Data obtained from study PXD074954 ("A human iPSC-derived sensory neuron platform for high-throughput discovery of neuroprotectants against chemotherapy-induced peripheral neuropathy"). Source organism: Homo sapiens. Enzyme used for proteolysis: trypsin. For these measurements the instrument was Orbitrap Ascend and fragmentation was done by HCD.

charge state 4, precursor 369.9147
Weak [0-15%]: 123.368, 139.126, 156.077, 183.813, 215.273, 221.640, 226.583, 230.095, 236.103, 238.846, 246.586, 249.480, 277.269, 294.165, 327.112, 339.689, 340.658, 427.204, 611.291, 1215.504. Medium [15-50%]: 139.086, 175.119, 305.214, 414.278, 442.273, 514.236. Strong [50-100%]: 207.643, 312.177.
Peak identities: 312.177: y2; 442.273: b1; 175.119: y1; 414.278: a1; 305.214: tag ion; 514.236: y4; 340.658: y6-98(2+); 221.640: b1(2+); 427.204: y3; 611.291: y5; 294.165: y2-18
Top candidate: (+304.21)-HPC(+57.02)S(+79.97)PSDHR
Reliability: almost certain
Error: -0.3 ppm
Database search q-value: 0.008
Source protein: Serine/arginine-rich splicing factor 12 (SRSF12, Q8WXF0)
Location: 102-110
Taxon: Homo sapiens
Order not fixed by the main ion series: P2-S4